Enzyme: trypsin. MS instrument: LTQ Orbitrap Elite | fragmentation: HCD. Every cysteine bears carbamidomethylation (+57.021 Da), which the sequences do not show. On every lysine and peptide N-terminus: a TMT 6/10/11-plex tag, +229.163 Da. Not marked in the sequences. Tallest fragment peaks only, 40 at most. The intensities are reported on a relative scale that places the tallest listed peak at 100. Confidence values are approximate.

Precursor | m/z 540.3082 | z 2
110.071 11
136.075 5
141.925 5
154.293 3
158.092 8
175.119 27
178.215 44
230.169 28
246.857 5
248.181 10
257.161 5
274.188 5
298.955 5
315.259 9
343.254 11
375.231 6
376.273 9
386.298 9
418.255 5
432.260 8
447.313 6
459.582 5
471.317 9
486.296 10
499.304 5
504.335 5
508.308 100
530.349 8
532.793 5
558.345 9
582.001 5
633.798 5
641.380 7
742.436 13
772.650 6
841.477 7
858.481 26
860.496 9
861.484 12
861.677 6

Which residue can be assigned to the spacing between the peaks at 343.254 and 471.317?
Difference 128.063, in line with glutamine (Q) (residue mass 128.059).

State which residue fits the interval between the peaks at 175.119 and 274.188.
Here the gap is 99.069, a match for valine (V) with its residue mass of 99.068.

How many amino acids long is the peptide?
7 residues.

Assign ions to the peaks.
175.12 is y1 +R, 274.19 is y2 +V, 375.23 is y3 +T, 343.25 is b1 +L, 471.32 is b2 +Q, 558.35 is b3 +S, 158.09 is y1-NH3, 257.16 is y2-NH3, 641.38 is b4-CH4SO, 315.26 is a1, 530.35 is a3, 508.31 is parent-CH4SO 2+, 230.17 is intact tag

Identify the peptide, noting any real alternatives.
- LQSM[Oxidation]TVR	99%